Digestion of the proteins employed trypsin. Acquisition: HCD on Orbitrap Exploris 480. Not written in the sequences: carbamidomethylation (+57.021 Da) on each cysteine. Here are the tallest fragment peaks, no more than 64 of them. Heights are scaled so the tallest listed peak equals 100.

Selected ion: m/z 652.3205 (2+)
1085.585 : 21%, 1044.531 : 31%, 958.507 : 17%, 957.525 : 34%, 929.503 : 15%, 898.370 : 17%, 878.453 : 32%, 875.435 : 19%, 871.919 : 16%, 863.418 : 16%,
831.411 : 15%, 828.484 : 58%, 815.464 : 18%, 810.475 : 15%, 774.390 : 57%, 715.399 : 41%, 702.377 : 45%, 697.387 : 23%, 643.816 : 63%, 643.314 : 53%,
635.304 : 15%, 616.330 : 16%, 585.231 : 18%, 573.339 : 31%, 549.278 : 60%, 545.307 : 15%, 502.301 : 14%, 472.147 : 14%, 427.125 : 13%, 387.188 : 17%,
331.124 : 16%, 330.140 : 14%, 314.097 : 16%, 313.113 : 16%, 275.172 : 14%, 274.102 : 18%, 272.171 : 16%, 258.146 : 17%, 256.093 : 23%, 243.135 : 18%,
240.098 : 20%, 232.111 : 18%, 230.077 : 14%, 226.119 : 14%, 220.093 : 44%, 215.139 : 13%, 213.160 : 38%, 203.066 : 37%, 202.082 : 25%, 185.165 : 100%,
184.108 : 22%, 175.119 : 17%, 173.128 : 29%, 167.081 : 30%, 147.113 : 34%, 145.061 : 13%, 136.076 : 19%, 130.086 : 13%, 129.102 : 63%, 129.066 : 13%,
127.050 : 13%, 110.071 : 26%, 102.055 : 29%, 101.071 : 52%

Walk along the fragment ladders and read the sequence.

Given a precursor m/z of 652.3205 and a charge of 2+, the neutral mass equals 1302.626 Da.

y ladder from the C-terminus, baseline water + proton = 19.018:
y1 147.113: +128.095 = K
y2 275.172: +128.059 = Q
y4 502.301: +227.129 = a gap that could be A + R, or L/I + N, or Q + V
y5 573.339: +71.038 = A
y6 702.377: +129.038 = E
y7 815.464: +113.087 = L/I
y8 929.503: +114.039 = N
y9 1044.531: +115.028 = D
From: last y ion; to: whole peptide (MH+); difference: 259.10 = a gap that could be C(+57.02) + V, or M + Q

From these steps alone: [gap 259.10]DNLEA[gap 227.129]QK. I and L are not distinguished.

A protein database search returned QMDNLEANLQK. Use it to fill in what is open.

Gap 259.10 -> QM (259.099)
Gap 227.129 -> NL (227.127)
Peptide mass: 1302.624 Da (calculated).

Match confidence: very high, 99%
Annotation: 147.11 -> y1; 275.17 -> y2; 502.30 -> y4; 573.34 -> y5; 702.38 -> y6; 815.46 -> y7; 929.50 -> y8; 1044.53 -> y9; 129.10 -> y1-H2O; 130.09 -> y1-NH3; 258.15 -> y2-NH3; 472.15 -> b4-NH3; 585.23 -> b5-NH3; 898.37 -> b8-H2O; 101.07 -> a1; 232.11 -> a2; 643.31 -> p-H2O 2+; 643.82 -> p-NH3 2+; 102.06 -> Imm-E